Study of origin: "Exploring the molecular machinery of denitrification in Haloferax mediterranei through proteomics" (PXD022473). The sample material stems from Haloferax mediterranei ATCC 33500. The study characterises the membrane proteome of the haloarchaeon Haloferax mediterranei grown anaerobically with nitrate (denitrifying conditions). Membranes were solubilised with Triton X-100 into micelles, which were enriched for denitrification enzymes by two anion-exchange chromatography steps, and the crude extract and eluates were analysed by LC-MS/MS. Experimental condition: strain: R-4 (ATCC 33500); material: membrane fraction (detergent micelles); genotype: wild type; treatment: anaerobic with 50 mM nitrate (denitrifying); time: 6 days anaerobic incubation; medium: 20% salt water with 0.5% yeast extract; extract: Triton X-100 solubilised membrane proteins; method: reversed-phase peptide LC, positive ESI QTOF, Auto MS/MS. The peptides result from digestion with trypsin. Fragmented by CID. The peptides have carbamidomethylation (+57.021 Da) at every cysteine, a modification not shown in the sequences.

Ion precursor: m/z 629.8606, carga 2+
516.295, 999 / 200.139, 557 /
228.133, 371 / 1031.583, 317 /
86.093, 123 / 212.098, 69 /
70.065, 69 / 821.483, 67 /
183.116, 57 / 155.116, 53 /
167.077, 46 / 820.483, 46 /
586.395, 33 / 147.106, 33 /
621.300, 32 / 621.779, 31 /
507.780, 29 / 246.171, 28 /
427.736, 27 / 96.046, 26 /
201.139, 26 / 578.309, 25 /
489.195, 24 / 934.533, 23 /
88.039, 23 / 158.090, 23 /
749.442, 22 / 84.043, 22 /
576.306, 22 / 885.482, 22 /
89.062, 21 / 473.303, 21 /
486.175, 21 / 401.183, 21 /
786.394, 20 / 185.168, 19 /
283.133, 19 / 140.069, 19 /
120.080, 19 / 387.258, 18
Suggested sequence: NLPNAYIQVVK (99%)
Modified residues: none | Precursor mass error: -1.2 ppm | Bond coverage: 6 of 10 | Precursor neutral mass: 1257.707 Da
Ions assigned: y4 (473.303); y5 (586.395); y6 (749.442); y7 (820.483); y8 (934.533); y9 (1031.583); y9++ (516.295); b2 (228.133); y9-NH3++ (507.780); a2 (200.139); immonium P (70.065); immonium Q-NH3 (84.043); immonium L/I (86.093)